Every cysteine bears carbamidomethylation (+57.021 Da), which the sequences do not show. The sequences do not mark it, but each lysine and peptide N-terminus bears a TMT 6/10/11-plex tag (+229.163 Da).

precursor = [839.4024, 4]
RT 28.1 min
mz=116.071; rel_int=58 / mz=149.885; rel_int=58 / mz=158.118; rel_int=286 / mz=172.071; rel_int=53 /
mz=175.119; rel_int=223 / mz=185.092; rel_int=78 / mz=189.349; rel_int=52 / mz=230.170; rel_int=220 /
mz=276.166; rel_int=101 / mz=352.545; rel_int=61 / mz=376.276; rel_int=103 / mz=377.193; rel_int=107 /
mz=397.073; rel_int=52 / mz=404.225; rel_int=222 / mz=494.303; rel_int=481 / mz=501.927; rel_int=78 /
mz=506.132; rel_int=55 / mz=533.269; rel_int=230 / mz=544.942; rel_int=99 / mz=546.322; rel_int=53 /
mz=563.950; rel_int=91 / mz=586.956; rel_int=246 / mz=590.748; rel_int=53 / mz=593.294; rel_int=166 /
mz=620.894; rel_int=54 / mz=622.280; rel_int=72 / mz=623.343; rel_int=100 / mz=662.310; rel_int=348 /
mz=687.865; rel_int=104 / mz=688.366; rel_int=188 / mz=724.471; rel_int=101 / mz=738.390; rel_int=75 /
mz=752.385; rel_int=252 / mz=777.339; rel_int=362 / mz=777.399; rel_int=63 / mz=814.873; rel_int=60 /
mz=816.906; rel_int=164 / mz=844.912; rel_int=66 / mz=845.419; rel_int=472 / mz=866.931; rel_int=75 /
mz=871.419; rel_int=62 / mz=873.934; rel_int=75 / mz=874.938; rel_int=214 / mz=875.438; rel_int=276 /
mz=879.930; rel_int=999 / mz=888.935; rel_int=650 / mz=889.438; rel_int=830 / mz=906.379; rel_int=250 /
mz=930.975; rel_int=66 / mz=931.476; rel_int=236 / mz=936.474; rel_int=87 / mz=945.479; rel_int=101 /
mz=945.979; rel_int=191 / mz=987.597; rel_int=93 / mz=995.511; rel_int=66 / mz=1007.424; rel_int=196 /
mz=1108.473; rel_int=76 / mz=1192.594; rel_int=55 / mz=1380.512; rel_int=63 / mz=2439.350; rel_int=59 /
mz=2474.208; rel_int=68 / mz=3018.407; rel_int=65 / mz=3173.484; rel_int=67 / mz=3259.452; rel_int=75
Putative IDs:
1. KREDEEEEEGSIVNGSTTEDEEQTR - secure
Modifications: only the fixed ones
Formula: C129[13C]8H222N36[15N]2O59
Theoretical neutral mass: 3353.5748 Da
Precursor error: +1.7 ppm
Matched intensity: 66%
Backbone bonds with an ion: 17 of 24
Source protein: Nexilin (Nexn, Q7TPW1)
Residues: 485-509
Stretches of unproven order: K1-D4, V13-S16
Ions assigned: int NG (172.071), y1 (175.119), cleaved tag (230.170), y2 (276.166), y3 (404.225), b4^2 (494.303), b8^3 (501.927), y4 (533.269), b9^3 (544.942), b10^3 (563.950), b6^2 (623.343), y5 (662.310), b7^2 (687.865), b8^2 (752.385), y6 (777.339), b9^2 (816.906), b10^2 (845.419), b11-H2O^2 (879.930), b11^2 (888.935), b11^2 13C (889.438), y7 (906.379), b12-H2O^2 (936.474), b12^2 (945.479), b12^2 13C (945.979), b4 (987.597), y8 (1007.424), y9 (1108.473)

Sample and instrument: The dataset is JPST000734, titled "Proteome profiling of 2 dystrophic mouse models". In terms of species, the sample is from Mus musculus. The sample: strain: C57BL/6 background; material: tibialis anterior muscle; health: mixed: healthy and Duchenne muscular dystrophy models; time: 16 weeks of age; multiplexed genotypes: wild type, mdx, mdx52 (3 mice each); fraction: IEF fraction 17. Digestion was done with trypsin. Instrument used: Q Exactive. Fragmentation used: HCD.